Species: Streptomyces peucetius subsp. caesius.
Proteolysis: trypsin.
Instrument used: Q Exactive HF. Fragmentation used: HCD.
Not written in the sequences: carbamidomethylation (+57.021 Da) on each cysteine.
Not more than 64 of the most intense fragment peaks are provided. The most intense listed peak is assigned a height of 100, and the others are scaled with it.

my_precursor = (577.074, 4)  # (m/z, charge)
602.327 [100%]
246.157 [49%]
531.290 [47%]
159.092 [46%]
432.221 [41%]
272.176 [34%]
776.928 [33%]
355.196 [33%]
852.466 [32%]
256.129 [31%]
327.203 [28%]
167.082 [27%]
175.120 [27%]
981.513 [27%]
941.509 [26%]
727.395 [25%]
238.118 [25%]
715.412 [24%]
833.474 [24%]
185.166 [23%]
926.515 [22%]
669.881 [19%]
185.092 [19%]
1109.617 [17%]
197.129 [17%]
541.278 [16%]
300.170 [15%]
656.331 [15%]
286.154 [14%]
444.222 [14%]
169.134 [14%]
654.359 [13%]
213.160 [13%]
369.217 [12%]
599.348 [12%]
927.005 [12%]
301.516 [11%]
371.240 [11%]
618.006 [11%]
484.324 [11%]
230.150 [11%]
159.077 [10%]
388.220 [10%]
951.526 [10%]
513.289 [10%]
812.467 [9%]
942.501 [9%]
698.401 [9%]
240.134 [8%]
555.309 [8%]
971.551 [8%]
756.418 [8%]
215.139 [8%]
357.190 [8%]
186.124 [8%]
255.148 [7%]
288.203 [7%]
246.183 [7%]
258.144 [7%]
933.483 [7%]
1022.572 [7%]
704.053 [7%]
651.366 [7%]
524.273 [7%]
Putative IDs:
1. VPSAVWIVDTKKEHIAVGEAR, confident
PTMs: none | Chemical formula: C104H169N29O30 | Intensity explained: 77% | Cleavages seen: 15 of 20 | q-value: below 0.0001 | Observed mass: 2304.267 Da
Peaks accounted for:
* 602.327 = y6
* 246.157 = y2
* 531.290 = y5
* 159.092 = imm W
* 432.221 = y4
* 272.176 = int. WI-CO
* 776.928 = y14++
* 355.196 = b4
* 852.466 = y8
* 256.129 = int. PSA
* 327.203 = a4
* 167.082 = int. PS-H2O
* 175.120 = y1
* 981.513 = y9
* 238.118 = int. PSA-H2O
* 715.412 = y7
* 833.474 = y15++
* 185.166 = int. IV-CO
* 926.515 = y16++
* 669.881 = y12++
* 185.092 = int. PS
* 1109.617 = y10
* 197.129 = b2
* 541.278 = int. PSAVW
* 300.170 = int. WI
* 286.154 = int. VW
* 444.222 = int. SAVW
* 169.134 = a2
* 654.359 = int. PSAVWI
* 213.160 = int. IV
* 618.006 = y16+++
* 230.150 = int. TK
* 159.077 = int. SA
* 240.134 = int. KE-H2O
* 555.309 = y10++
* 357.190 = y3-H2O
* 258.144 = int. KE